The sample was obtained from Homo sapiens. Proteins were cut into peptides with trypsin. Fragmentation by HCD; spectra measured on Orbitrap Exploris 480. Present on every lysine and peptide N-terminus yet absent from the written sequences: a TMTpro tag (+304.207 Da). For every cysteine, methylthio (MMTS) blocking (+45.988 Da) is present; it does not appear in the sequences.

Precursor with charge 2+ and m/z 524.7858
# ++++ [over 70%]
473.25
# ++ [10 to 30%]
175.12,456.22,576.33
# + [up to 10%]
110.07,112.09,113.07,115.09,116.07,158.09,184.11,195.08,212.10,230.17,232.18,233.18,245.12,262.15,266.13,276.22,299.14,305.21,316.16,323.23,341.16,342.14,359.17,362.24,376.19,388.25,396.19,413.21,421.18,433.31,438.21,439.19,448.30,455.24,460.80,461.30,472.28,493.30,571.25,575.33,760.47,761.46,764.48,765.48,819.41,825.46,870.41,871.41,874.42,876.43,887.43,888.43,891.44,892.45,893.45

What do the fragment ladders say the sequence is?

The neutral mass calculated from the precursor m/z 524.7858 and charge 2+ is 1047.557 Da.

From the C-terminus, the y series, with water plus one proton (19.018) as its origin:
y1 175.12: +156.10 = R
y2 262.15: +87.03 = S
y3 376.19: +114.04 = N
y4 473.25: +97.06 = P
From the last y ion to the whole peptide (MH+): 575.31 = an unread stretch

b series, read from the N-terminus, starting from a proton (1.007):
b1 362.24: +361.23 = G with the terminal +304.21
b2 461.30: +99.06 = V
b3 576.33: +115.03 = D

The peptide that matches is GVDPNSR, with a calculated mass of 1047.563 Da.

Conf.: 0.99
Marked peaks:
175.12 y1
262.15 y2
376.19 y3
473.25 y4
362.24 b1
461.30 b2
576.33 b3
158.09 y1-NH3
245.12 y2-NH3
359.17 y3-NH3
455.24 y4-H2O
456.22 y4-NH3
571.25 y5-NH3
433.31 a2
184.11 int(PN-CO)
212.10 int(PN)
299.14 int(PNS)
112.09 immonium R-NH3
305.21 whole tag